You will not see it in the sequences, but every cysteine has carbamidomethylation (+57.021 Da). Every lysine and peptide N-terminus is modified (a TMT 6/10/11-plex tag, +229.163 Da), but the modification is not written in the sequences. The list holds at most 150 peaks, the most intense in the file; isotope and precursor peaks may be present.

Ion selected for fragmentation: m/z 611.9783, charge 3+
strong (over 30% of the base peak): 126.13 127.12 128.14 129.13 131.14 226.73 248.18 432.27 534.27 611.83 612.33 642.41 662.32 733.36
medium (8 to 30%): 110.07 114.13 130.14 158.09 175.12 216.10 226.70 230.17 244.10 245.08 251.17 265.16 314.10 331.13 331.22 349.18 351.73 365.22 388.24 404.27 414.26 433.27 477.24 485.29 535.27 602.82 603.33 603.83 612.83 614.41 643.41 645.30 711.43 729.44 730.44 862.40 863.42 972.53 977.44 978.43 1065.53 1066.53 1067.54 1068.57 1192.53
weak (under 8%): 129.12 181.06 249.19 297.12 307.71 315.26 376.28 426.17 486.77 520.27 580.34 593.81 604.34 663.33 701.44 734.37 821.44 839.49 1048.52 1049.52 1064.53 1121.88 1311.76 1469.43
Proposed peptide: TTPISQDEAQGQSSR
Certainty: fairly confident, 90%
Close rivals: -
Modifications: only the fixed ones | Chemical formula: C71[13C]4H125N22[15N]O30 | Theoretical neutral mass: 1832.9067 Da | Intensity explained: 60% | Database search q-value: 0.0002
Ion assignments: reporter ion at 126.13, reporter ion at 127.12, reporter ion at 128.14, reporter ion at 129.13, reporter ion at 130.14, reporter ion at 131.14, y1-NH3 at 158.09, y1 at 175.12, int(SQ) at 216.10, intact tag at 230.17, int(QD) at 244.10, int(DE) at 245.08, int(SQD) at 331.13, b1 at 331.22, y3 at 349.18, a2 at 404.27, b2-H2O at 414.26, b2 at 432.27, b2 isotope at 433.27, y4 at 477.24, y5 at 534.27, y5 isotope at 535.27, a4 at 614.41, b4 at 642.41, b4 isotope at 643.41, y6-NH3 at 645.30, y6 at 662.32, y6 isotope at 663.33, a5 at 701.44, b5-H2O at 711.43, b5 at 729.44, b5 isotope at 730.44, y7 at 733.36, y7 isotope at 734.37, b6-H2O at 839.49, y8 at 862.40, y8 isotope at 863.42, b7 at 972.53, y9 at 977.44, y9 isotope at 978.43, y11 at 1192.53

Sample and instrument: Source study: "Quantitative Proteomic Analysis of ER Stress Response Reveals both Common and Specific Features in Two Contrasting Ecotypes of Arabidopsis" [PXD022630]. Sample from Arabidopsis thaliana. The digesting enzyme was trypsin. Precursors were fragmented using HCD; instrument: Q Exactive.